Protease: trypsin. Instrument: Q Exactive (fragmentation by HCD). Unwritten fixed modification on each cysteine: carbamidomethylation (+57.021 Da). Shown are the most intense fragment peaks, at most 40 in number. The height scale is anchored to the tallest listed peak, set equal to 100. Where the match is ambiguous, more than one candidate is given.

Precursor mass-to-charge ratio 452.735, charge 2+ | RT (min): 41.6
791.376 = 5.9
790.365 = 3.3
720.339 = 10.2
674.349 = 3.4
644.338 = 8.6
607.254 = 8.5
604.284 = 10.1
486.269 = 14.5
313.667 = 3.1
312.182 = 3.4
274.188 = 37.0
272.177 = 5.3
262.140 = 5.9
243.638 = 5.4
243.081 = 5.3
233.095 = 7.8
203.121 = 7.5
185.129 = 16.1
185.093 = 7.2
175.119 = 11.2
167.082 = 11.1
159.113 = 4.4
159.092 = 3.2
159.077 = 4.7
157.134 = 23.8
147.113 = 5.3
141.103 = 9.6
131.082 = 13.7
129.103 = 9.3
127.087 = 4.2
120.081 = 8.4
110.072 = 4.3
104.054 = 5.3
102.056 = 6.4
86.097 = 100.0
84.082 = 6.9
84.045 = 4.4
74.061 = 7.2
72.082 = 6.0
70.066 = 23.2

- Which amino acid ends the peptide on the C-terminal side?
  That is lysine (K).

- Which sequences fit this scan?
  {"LALSEEDK": "near certain"}

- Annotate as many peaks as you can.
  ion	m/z
y1 +K	147.113
y2 +D	262.140
y5 +SEE	607.254
y6 +L	720.339
y7 +A	791.376
b2 +LA	185.129
y1-H2O	129.103
a2	157.134
immonium E-H2O	84.045
immonium K-NH3	84.082
immonium L/I	86.097
immonium E	102.056

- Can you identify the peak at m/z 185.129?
  The peak at m/z 185.129 belongs to b2, i.e. the first 2 residues (LA), charge 1+.

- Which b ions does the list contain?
  b2.

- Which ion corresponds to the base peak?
  m/z 86.097, ion immonium L/I, the immonium ion of leucine or isoleucine.

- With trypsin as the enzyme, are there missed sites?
  Missed sites: 0.